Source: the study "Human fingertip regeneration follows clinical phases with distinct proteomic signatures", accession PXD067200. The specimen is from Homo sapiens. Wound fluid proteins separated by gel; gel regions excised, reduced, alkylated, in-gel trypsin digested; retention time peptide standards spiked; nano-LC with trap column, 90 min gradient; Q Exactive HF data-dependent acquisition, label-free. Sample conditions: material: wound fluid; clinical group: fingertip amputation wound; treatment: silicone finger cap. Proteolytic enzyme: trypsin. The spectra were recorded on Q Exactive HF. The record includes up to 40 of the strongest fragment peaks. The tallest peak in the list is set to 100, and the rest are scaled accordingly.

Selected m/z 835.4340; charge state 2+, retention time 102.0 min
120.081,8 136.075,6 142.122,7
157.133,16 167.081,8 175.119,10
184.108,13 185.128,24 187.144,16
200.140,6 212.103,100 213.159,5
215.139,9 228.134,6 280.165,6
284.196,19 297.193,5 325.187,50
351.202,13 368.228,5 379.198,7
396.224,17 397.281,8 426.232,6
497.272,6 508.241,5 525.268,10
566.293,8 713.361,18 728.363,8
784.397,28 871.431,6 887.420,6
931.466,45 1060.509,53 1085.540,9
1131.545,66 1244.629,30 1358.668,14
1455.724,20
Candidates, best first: {"ITPNLAEFAFS[Formyl]LYR": "85%", "none of these": "15%"}
Modifications: formylation on S11
Monoisotopic mass: 1668.8512 Da
Precursor mass error: +1.4 ppm
Matched intensity: 86%
Bond coverage: 10 of 13
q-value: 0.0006
Source protein: Alpha-1-antitrypsin (SERPINA1, P01009)
Stretches of unproven order: I1-T2, S11-Y13
What each peak is:
120.081,8 [immonium F] 136.075,6 [immonium Y] 142.122,7 [unknown]
157.133,16 [int. LA-28] 167.081,8 [unknown] 175.119,10 [y1]
184.108,13 [int. PN-28] 185.128,24 [int. LA] 187.144,16 [a2]
200.140,6 [int. NL-28] 212.103,100 [int. PN] 213.159,5 [unknown]
215.139,9 [b2] 228.134,6 [int. NL] 280.165,6 [unknown]
284.196,19 [a3] 297.193,5 [unknown] 325.187,50 [int. PNL]
351.202,13 [unknown] 368.228,5 [unknown] 379.198,7 [unknown]
396.224,17 [int. PNLA] 397.281,8 [unknown] 426.232,6 [b4]
497.272,6 [unknown] 508.241,5 [unknown] 525.268,10 [int. PNLAE]
566.293,8 [y4] 713.361,18 [y5] 728.363,8 [y12^2+]
784.397,28 [y6] 871.431,6 [unknown] 887.420,6 [unknown]
931.466,45 [y7] 1060.509,53 [y8] 1085.540,9 [unknown]
1131.545,66 [y9] 1244.629,30 [y10] 1358.668,14 [y11]
1455.724,20 [y12]